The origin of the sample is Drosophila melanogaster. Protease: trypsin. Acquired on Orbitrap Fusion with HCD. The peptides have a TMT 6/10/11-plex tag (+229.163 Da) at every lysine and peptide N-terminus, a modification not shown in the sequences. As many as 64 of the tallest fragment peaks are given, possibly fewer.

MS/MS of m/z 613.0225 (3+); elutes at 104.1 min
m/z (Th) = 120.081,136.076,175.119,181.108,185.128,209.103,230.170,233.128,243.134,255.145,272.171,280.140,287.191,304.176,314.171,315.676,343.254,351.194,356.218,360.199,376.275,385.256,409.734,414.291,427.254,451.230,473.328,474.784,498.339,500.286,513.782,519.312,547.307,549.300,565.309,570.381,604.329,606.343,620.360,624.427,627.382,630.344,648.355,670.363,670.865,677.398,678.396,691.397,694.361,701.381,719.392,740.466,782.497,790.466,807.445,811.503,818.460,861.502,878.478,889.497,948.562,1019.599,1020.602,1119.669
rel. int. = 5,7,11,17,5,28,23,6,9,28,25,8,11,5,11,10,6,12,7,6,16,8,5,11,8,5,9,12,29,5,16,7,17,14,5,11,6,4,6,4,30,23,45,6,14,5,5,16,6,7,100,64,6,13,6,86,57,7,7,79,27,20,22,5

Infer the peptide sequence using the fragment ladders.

Precursor neutral mass is 1836.046 Da (m/z 613.0225, charge state 3+).

y ions in order from the C-terminus, measured from water plus a proton (19.018):
y1 175.119: +156.101 = R
y2 272.171: +97.052 = P
y3 385.256: +113.085 = L/I
y4 498.339: +113.083 = L/I
y5 627.382: +129.043 = E
y6 740.466: +113.084 = L/I
y7 811.503: +71.037 = A
y8 948.562: +137.059 = H
y9 1019.599: +71.037 = A
From the final y ion to the whole peptide (MH+): 817.45 = a stretch of undetermined residues

b ions, from the N-terminus, starting at a proton (1.007):
b1 287.191: +286.184 = G with the terminal +229.16
b3 547.307: +260.116 = a gap, perhaps L/I + M(+15.99), or P + Y
b4 648.355: +101.048 = T
b5 719.392: +71.037 = A
b6 818.460: +99.068 = V
b7 889.497: +71.037 = A

Partial sequence: G[260.116 Da]TAVAHALELLPR. L is written for L/I.

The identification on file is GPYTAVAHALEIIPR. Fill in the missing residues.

PY accounts for the 260.116 gap (calc. 260.116).
Calculated mass 1836.046 Da; observed 1836.046 Da.

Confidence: secure, 99%
Ions assigned: 136.076 immonium Y, 175.119 y1, 181.108 int(AH-CO), 185.128 int(AL), 209.103 int(AH), 230.170 cleaved tag, 243.134 int(LE), 255.145 y2-NH3, 272.171 y2, 280.140 int(AHA), 287.191 b1, 314.171 int(ALE), 356.218 int(LEI), 385.256 y3, 427.254 int(ALEI), 451.230 int(HALE), 474.784 y8(2+), 498.339 y4, 513.782 b8(2+), 519.312 a3, 547.307 b3, 549.300 b9(2+), 620.360 a4, 627.382 y5, 630.344 b4-H2O, 648.355 b4, 670.363 b11(2+), 691.397 a5, 701.381 b5-H2O, 719.392 b5, 740.466 y6, 790.466 a6, 811.503 y7, 818.460 b6, 861.502 a7, 889.497 b7, 948.562 y8, 1019.599 y9, 1020.602 y9+i